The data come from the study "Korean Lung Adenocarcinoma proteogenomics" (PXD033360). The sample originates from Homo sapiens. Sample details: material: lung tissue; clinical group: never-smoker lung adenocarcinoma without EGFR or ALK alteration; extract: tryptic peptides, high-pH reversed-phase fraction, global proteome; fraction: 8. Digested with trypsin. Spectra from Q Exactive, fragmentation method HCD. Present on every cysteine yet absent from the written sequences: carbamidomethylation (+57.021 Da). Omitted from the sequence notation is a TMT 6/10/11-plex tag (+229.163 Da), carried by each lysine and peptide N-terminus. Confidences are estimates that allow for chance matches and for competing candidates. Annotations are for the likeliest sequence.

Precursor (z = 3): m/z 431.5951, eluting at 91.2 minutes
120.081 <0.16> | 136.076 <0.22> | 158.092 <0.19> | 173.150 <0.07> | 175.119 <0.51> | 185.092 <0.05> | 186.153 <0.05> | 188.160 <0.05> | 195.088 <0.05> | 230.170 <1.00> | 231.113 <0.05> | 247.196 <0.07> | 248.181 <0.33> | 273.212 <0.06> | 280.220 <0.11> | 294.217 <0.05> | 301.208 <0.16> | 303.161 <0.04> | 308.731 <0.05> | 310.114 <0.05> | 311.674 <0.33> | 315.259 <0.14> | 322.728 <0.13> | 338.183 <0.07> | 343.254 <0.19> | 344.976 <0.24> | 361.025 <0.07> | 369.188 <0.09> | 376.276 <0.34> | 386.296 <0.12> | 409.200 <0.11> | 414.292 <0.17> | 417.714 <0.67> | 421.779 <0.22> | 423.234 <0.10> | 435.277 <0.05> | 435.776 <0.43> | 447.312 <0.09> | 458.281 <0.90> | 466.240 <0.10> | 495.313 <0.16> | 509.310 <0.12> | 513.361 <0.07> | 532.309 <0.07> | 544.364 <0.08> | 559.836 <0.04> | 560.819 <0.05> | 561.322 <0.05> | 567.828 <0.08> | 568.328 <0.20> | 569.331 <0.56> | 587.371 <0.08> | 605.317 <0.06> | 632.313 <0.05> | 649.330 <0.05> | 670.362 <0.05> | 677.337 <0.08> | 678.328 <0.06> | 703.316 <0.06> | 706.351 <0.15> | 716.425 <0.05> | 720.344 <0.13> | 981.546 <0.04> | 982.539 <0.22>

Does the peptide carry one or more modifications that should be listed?
No, none.

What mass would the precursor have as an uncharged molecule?
In daltons, 1291.763, from (m/z − 1.00728) × 3.

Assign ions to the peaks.
y1 +R at 175.119; y3 +FT at 423.234; y5 +PE at 649.330; y6 +G at 706.351; b1(2+) +K at 294.217; b2(2+) +G at 322.728; b4(2+) +PE at 435.776; b5(2+) +F at 509.310; b6(2+) +T at 559.836; y1-NH3 at 158.092; imm F at 120.081; tag ion at 230.170

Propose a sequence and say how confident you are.
KGPEFTR, probable

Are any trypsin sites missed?
The chain stayed uncut after K1, which makes 1.

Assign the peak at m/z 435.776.
You are looking at b4(2+) at m/z 435.776, which corresponds to the first 4 residues (KGPE), charge 2+.

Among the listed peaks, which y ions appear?
y1, y3, y5 and y6.

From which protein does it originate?
Regulation of nuclear pre-mRNA domain-containing protein 1B (RPRD1B, Q9NQG5), residues 73 to 79.